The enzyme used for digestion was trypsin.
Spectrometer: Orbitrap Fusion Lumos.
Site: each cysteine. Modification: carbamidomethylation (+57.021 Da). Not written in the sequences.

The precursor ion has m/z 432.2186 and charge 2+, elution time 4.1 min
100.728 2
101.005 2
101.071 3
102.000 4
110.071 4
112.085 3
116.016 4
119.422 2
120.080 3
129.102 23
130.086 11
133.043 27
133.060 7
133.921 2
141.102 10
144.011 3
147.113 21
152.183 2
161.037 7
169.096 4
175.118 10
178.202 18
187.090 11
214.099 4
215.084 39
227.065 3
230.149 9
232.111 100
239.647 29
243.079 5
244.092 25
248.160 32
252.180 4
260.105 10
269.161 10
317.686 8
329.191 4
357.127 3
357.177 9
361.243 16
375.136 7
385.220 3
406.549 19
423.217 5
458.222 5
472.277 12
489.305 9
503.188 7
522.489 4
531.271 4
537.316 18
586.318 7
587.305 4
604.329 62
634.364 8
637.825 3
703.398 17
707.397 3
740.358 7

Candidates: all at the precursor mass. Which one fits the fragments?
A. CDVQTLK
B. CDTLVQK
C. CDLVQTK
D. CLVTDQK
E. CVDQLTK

The answer is E, CVDQLTK.

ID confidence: high, 99%
Fragment ions:
mz,ion
101.07,immonium Q
129.10,y1-H2O
130.09,y1-NH3
133.04,a1
147.11,y1
230.15,y2-H2O
232.11,a2
244.09,int DQ
248.16,y2
260.11,b2
357.13,b3-H2O
357.18,int DQL
361.24,y3
375.14,b3
423.22,prec-H2O(2+)
458.22,int DQLT
472.28,y4-NH3
489.31,y4
503.19,b4
586.32,y5-H2O
587.31,y5-NH3
604.33,y5
703.40,y6